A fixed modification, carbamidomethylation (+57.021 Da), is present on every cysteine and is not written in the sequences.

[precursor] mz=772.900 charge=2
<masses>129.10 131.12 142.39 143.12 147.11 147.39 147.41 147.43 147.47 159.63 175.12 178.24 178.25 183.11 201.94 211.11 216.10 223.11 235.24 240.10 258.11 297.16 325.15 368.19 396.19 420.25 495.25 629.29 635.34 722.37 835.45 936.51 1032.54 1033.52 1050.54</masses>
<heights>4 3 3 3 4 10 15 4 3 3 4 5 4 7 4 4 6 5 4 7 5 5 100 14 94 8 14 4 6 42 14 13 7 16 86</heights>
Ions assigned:
147.11,y1
420.25,y4
635.34,y6
722.37,y7
835.45,y8
936.51,y9
1050.54,y10
211.11,b2
325.15,b3
396.19,b4
495.25,b5
129.10,y1-H2O
1032.54,y10-H2O
1033.52,y10-NH3
183.11,a2
297.16,a3
368.19,a4
216.10,internal-NT
Peptide matches: {"(pyro)-QVNAVNTLSSQSSVK": "99%"}
Modifications: cyclisation to pyroglutamate on the N-terminus | Calculated mass: 1543.7842 Da | Matched intensity: 84% | Cleavages seen: 10 of 14 | Taxon: Trichoplusia ni | Stretches of unproven order: Q1-V2, S10-Q11, S12-V14

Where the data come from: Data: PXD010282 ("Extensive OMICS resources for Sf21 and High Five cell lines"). Species listed for the study: Spodoptera frugiperda and Trichoplusia ni. Protein cleavage by trypsin. The software merged each recognised isotope cluster into one peak at charge 1.